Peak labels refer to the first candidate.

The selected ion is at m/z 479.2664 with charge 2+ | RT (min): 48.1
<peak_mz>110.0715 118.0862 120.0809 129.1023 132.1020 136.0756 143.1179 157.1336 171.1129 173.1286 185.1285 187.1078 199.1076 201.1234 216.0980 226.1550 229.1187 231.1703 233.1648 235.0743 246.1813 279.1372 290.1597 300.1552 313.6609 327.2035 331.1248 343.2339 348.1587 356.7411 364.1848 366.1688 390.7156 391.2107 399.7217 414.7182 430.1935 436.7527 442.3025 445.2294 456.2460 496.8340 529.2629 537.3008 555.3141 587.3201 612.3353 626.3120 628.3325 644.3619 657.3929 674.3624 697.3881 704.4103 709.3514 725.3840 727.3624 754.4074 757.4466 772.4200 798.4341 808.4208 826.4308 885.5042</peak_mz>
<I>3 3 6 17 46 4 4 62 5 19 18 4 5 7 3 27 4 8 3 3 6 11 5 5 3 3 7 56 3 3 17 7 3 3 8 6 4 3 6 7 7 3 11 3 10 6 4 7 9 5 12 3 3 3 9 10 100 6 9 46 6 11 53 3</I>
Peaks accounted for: 132.1020: y1 | 171.1129: a2 | 199.1076: b2 | 231.1703: y2 | 327.2035: b3 | 364.1848: b7++ | 456.2460: b4 | 537.3008: b5-H2O | 555.3141: b5 | 612.3353: b6 | 626.3120: internal PKEVGD | 709.3514: b7-H2O | 727.3624: b7 | 798.4341: a8 | 808.4208: b8-H2O | 826.4308: b8
Best match: TPKEVGDVI, 0.99
Mods: none; Formula: C42H72N10O15; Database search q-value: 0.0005; Source protein: Protein Aster-A (GRAMD1A, Q96CP6)

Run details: Origin (species): Homo sapiens. Experimental condition: extract: HLA-I bound peptides (immunoprecipitation). Protease digestion: not performed. The mass spectrometer used was Orbitrap Fusion Lumos, with HCD as the fragmentation method.